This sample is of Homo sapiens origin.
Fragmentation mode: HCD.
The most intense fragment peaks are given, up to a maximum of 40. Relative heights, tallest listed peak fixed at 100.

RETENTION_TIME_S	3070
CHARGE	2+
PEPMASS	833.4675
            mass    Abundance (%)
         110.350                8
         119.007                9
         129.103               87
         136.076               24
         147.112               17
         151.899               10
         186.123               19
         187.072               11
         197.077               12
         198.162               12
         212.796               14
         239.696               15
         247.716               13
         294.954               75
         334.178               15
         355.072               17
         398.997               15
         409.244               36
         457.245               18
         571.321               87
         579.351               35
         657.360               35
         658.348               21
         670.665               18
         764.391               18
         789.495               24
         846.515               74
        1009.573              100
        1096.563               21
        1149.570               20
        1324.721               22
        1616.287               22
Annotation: {"y1 +K": 147.11, "y3 +YV": 409.24, "y5 +GI": 579.35, "y7 +PI": 789.50, "y8 +G": 846.52, "y9 +Y": 1009.57, "y12 +DSI": 1324.72, "b5": 457.25, "b7 +SI": 657.36, "a2": 129.10, "a3": 186.12, "IYG internal": 334.18, "imm(Y)": 136.08}
Assignment: VGGKDSIYGPIGIYVK [secure]
Modifications: none | Calculated monoisotopic mass: 1664.9138 Da | Protein: Pro-interleukin-16 (IL16, Q14005) | Order taken from the database: V1-K4, S6-I7, P10-I11, G12-I13, Y14-V15